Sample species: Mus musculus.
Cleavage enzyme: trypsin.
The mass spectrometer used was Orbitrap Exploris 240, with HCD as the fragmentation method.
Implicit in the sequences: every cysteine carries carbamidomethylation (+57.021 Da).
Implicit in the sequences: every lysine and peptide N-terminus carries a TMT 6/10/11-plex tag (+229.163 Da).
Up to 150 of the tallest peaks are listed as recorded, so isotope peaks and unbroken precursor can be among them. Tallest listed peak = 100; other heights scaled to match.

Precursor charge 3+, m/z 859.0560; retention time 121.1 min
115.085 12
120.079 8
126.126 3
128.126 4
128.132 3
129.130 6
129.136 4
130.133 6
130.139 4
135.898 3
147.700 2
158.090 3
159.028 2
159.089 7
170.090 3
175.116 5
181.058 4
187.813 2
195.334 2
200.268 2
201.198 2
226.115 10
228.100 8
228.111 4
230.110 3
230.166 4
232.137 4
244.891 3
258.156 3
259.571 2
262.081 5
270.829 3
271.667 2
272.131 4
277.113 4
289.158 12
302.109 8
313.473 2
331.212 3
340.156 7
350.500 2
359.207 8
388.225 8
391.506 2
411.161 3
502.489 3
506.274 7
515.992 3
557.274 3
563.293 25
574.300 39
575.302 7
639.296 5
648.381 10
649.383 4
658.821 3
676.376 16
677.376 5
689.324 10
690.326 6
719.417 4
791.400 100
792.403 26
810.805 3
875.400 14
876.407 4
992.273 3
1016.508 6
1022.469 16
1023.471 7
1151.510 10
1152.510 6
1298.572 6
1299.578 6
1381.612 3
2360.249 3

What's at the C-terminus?
Arginine [R].

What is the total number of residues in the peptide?
Residues: 19.

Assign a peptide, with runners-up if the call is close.
EFGIDPQNM[Oxidation]FEFWDWVGGR
Match probability: 99%

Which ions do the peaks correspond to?
175.116: y1+ +R
232.137: y2+ +G
289.158: y3+ +G
388.225: y4+ +V
574.300: y5+ +W
689.324: y6+ +D
875.400: y7+ +W
1022.469: y8+ +F
1151.510: y9+ +E
1298.572: y10+ +F
359.207: b1+ +E
506.274: b2+ +F
563.293: b3+ +G
676.376: b4+ +I
791.400: b5+ +D
1016.508: b7+ +PQ
158.090: y1-NH3+
272.131: y3-NH3+
557.274: y5-NH3+
1381.612: y11-CH4SO+
331.212: a1+
648.381: a4+
226.115: internal PQ
262.081: internal NM[Oxidation]
277.113: internal FE
302.109: internal WD
340.156: internal PQN
120.079: F immonium
159.089: W immonium
230.166: whole tag
126.126: tag reporter
128.126: tag reporter
128.132: tag reporter
129.130: tag reporter
129.136: tag reporter
130.133: tag reporter
130.139: tag reporter
575.302: y5+ 13C
649.383: a4+ 13C
677.376: b4+ 13C
690.326: y6+ 13C
792.403: b5+ 13C
876.407: y7+ 13C
1023.471: y8+ 13C
1152.510: y9+ 13C
1299.578: y10+ 13C

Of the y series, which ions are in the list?
y1, y2, y3, y4, y5, y6, y7, y8, y9 and y10.

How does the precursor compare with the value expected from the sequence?
The theoretical m/z is 859.0686, which gives an error of -14.7 ppm.

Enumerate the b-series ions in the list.
b1, b2, b3, b4, b5 and b7.

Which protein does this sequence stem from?
Glucose-6-phosphate isomerase (Gpi, P06745), residues 255 to 273.